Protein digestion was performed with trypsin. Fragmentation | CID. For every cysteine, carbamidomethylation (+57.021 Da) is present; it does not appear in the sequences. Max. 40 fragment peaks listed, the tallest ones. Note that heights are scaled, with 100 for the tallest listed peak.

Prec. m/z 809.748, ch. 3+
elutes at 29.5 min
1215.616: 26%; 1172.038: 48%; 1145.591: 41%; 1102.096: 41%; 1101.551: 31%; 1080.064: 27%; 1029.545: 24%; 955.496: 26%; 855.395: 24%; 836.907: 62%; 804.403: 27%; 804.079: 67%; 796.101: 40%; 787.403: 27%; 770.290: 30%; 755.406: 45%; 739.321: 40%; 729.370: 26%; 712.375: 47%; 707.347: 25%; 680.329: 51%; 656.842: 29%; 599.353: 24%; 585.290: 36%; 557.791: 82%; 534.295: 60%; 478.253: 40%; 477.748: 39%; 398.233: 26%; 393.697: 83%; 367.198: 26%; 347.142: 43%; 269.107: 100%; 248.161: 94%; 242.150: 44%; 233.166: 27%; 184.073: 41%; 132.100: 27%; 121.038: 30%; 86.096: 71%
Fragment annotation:
248.161 → y2
585.290 → y5
755.406 → y7
477.748 → y9^2+
534.295 → y10^2+
656.842 → y12^2+
707.347 → y13^2+
955.496 → y18^2+
269.107 → b2
729.370 → b6
393.697 → b7^2+
557.791 → b10^2+
680.329 → b12^2+
242.150 → internal-IQ
86.096 → imm(L/I)
478.253 → y9^2+ isotope
Top candidate: HMTFVIGINTNMIQAGLEAHTK as its M+1 isotope
How sure: about even
Other possibilities: HMTFVIGINTNMIQ[Deamidated]AGLEAHTK (less likely)
Neutral mass: 2426.222 Da (M+1 peak)